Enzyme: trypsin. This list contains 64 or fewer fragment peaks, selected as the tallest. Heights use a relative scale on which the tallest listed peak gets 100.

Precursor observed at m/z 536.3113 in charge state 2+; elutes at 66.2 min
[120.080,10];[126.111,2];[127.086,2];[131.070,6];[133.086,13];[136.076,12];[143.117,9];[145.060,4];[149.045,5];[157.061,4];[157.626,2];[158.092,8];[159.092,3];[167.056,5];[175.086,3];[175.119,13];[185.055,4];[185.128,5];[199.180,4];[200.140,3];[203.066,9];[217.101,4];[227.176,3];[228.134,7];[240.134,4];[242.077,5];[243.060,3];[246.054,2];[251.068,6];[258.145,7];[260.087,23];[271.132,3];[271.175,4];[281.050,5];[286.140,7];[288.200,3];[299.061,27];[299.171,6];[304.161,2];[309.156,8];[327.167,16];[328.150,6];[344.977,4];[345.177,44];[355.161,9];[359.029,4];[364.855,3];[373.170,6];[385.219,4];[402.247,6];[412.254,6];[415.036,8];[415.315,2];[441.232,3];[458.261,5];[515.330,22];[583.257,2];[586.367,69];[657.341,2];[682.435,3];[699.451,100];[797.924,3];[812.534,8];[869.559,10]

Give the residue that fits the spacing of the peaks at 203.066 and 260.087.
The separation is 57.021, consistent with glycine (G) at residue mass 57.021.

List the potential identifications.
SN[+0.9840]GIIALNIR, near certain

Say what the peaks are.
mz,ion
158.092,y1-NH3
175.119,y1
185.055,b2-H2O
185.128,int(IA)
199.180,int(II-CO)
200.140,int(LN-CO)
203.066,b2
227.176,int(II)
228.134,int(LN)
242.077,b3-H2O
243.060,b3-NH3
260.087,b3
271.175,y2-NH3
286.140,int(N[+0.9840]GI)
288.200,y2
299.171,int(ALN)
345.177,a4
355.161,b4-H2O
373.170,b4
385.219,y3-NH3
402.247,y3
412.254,int(IALN)
515.330,y4
586.367,y5
699.451,y6
812.534,y7
869.559,y8